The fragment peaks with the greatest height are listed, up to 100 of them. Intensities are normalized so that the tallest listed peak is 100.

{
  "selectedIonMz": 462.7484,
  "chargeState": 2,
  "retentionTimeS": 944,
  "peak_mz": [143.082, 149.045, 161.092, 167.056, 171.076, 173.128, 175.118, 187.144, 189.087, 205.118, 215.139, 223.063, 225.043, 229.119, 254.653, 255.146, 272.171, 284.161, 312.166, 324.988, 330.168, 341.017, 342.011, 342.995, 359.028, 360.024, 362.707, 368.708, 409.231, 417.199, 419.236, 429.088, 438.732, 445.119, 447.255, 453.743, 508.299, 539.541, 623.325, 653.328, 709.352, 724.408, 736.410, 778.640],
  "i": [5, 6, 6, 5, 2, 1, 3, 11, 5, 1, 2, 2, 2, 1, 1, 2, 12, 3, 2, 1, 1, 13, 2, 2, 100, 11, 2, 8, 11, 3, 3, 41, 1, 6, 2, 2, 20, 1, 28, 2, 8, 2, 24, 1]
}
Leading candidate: STLDVHPR
Confidence: 0.99
Could also be: none close
Elemental formula: C39H65N13O13
Calculated mass: 923.4825 Da
Precursor mass error: -0.3 ppm
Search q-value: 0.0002
Fragment annotation: a2 161.092, b2-H2O 171.076, y1 175.118, b2 189.087, y4²⁺ 254.653, y2-NH3 255.146, y2 272.171, b3-H2O 284.161, y5²⁺ 312.166, internal TLD 330.168, y6²⁺ 368.708, y3 409.231, b4 417.199, y7²⁺ 419.236, parent-H2O²⁺ 453.743, y4 508.299, y5 623.325, b6 653.328, y6 736.410

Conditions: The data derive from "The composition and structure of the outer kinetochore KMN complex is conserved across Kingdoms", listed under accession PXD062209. The sample was sourced from Arabidopsis thaliana. Sample conditions: material: cell suspension culture; extract: GSrhino affinity purification, on-bead digest. The proteins had been digested by trypsin. Data were collected on Q Exactive.